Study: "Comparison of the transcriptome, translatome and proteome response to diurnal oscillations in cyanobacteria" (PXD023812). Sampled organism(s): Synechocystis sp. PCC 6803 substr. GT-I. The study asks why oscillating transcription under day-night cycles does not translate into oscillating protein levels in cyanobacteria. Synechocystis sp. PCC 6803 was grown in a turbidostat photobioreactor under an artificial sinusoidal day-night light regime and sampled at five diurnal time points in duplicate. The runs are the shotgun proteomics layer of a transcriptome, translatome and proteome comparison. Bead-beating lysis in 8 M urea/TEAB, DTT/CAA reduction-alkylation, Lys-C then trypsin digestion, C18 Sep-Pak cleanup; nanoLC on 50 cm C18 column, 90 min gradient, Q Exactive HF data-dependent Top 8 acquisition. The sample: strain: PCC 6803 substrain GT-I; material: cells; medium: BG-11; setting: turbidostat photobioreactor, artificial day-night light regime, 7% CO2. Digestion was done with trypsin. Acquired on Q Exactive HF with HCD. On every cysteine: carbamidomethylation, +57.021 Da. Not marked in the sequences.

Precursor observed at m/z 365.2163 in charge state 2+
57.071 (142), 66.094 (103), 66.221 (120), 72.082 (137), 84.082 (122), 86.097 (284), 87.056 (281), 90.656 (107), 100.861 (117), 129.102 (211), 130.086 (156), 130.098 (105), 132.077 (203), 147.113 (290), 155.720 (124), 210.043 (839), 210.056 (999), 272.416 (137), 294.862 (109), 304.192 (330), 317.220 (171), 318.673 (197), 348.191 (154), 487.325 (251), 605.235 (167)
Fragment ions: y1 147.113, y3 317.220, y5 487.325, y1-H2O 129.102, y1-NH3 130.086, a1 87.056, immonium V 72.082, immonium K-NH3 84.082, immonium L/I 86.097
Ranked matches:
- NQGIAVK [90%]
Modified residues: none | Chemical formula: C31H56N10O10 | Calculated monoisotopic mass: 728.4181 Da | Precursor mass error: -0.1 ppm | Protein match: ATP synthase gamma chain (atpG, P17253) | Taxon: Synechocystis sp. | Order taken from the database: N1-Q2, G3-I4, A5-V6